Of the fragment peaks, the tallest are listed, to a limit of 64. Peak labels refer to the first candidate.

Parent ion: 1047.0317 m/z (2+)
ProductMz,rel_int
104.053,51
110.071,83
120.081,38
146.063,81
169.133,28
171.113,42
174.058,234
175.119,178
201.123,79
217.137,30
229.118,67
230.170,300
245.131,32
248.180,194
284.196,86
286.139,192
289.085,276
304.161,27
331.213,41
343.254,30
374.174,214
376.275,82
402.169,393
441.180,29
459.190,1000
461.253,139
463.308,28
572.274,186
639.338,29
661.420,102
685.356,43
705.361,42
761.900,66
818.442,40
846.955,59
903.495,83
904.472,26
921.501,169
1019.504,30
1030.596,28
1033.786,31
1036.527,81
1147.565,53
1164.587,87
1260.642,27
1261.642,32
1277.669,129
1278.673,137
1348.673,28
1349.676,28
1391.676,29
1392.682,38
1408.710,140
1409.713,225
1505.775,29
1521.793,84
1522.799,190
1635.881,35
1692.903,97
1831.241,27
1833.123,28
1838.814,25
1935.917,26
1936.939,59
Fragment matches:
imm M 104.053
a1 146.063
internal-LG 171.113
b1 174.058
y1 175.119
internal-DL-CO 201.123
internal-LM-CO 217.137
internal-DL 229.118
tag ion 230.170
internal-LM 245.131
internal-LGL 284.196
internal-DLG 286.139
b2 289.085
y2 304.161
a3 374.174
b3 402.169
b4-H2O 441.180
b4 459.190
b5 572.274
y8++ 639.338
y3 661.420
b6 685.356
y5-H2O 903.495
y5-NH3 904.472
y5 921.501
y6-NH3 1019.504
y6 1036.527
y7-NH3 1147.565
y7 1164.587
y8-NH3 1260.642
y8-NH3 iso1 1261.642
y8 1277.669
y8 iso1 1278.673
y9-NH3 1391.676
y9-NH3 iso1 1392.682
y9 1408.710
y9 iso1 1409.713
y10 1521.793
Call: [+42.0106]-MDLGLLMLQDMEK[+229.1629]ER
Confidence: very high
Mass error: -3.9 ppm; Protein's organism: Mus musculus

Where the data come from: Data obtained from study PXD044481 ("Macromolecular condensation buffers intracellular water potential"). The sample under study is from Mus musculus. Proteolytic enzyme: trypsin. MS instrument: Q Exactive | fragmentation: HCD.